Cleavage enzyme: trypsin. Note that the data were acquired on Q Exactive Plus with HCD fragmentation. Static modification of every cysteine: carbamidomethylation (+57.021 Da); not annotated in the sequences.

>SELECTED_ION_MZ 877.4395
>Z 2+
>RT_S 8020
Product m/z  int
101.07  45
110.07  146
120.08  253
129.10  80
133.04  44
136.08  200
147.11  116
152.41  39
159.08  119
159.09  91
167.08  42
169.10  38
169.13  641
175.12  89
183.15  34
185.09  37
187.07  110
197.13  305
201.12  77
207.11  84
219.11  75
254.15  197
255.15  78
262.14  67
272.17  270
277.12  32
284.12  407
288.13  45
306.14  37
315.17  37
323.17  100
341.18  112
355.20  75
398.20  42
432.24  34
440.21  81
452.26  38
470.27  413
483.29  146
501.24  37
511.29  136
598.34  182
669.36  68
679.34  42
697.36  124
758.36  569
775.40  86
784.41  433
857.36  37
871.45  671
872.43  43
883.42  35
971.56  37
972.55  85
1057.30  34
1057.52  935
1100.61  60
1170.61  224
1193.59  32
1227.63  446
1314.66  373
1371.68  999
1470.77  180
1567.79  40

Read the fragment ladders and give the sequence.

The neutral mass calculated from the precursor m/z 877.4395 and charge 2+ is 1752.864 Da.

y ions in order from the C-terminus, measured from water plus a proton (19.018):
y1 175.12: +156.10 = R
y2 272.17: +97.05 = P
y4 470.27: +198.10 = a gap that may be P + T (this step gives no order)
y6 758.36: +288.09 = a gap that may be C(+57.02) + Q (this step gives no order)
y7 871.45: +113.09 = L/I
y8 1057.52: +186.07 = W
y9 1170.61: +113.09 = L/I
y10 1227.63: +57.02 = G
y11 1314.66: +87.03 = S
y12 1371.68: +57.02 = G
y14 1567.79: +196.11 = a gap that may be P + V (this step gives no order)
The gap from the last y ion to the whole peptide (MH+) is 186.08, which corresponds to a gap that may be W, or A + D, or E + G, or S + V (this step gives no order)

b series from the N-terminal end, starting value H+ (1.007):
b 187.07: +186.06 = a gap that may be W, or A + D, or E + G (this step gives no order)
b 284.12: +97.05 = P
b 440.21: +156.09 = a gap that may be R, or G + V (this step gives no order)
b 697.36: +257.15 = a gap that may be E + K, or R + T (this step gives no order)

Joining the ladders at b 284.12 and y 1371.68: 99.08 = V

Reading, N- to C-terminus: {186.06}PVGSGLWL{288.09}{198.10}PR (unresolved stretches are given as masses). Any L could be I.

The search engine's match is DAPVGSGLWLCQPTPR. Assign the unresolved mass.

Gap 186.06 -> DA (186.064)
Gap 288.09 -> C[Carbamidomethyl]Q (288.089)
Gap 198.10 -> PT (198.100)
Calculated mass 1752.862 Da; observed 1752.864 Da.

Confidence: 99%
Fragment matches: imm Q at 101.07; imm C(cam) at 133.04; a2 at 159.08; imm W at 159.09; internal-AP at 169.10; internal-PV-CO at 169.13; y1 at 175.12; b2 at 187.07; internal-PV at 197.13; internal-PVG at 254.15; y2-NH3 at 255.15; y2 at 272.17; b3 at 284.12; internal-GSGL at 315.17; internal-PVGS at 341.18; internal-PVGSG at 398.20; b5 at 440.21; y4-H2O at 452.26; y4 at 470.27; internal-PVGSGL at 511.29; a8 at 669.36; b8-H2O at 679.34; b8 at 697.36; y6 at 758.36; y14-H2O++ at 775.40; y14++ at 784.41; y7 at 871.45; y8 at 1057.52; y9 at 1170.61; y10 at 1227.63; y11 at 1314.66; y12 at 1371.68; y14 at 1567.79